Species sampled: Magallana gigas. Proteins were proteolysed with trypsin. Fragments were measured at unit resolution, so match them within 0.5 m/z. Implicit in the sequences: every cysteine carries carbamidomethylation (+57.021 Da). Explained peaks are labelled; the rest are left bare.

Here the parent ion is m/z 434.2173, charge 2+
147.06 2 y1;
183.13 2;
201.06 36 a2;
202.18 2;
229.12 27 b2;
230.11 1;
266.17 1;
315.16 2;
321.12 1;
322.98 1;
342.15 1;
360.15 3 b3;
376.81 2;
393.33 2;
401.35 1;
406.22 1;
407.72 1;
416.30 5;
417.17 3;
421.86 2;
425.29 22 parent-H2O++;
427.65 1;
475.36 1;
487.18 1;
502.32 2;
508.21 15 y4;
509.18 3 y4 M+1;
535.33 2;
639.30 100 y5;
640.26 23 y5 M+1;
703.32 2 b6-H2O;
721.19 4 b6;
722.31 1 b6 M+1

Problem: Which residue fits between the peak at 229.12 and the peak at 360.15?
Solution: The spacing of 131.03 matches methionine (M), whose residue mass is 131.04.

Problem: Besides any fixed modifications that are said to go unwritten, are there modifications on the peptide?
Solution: None.

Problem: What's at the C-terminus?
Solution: Lysine, symbol K.

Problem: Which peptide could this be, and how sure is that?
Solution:
  DLMDFVK - confident

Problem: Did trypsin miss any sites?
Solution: No.

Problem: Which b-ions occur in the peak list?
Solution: b2, b3 and b6.

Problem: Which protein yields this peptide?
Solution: E3 ubiquitin-protein ligase TRIM33 (CGI_10011327, K1QB30), residues 124 to 130; number of other genes with the same peptide: 5.

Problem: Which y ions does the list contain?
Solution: y1, y4 and y5.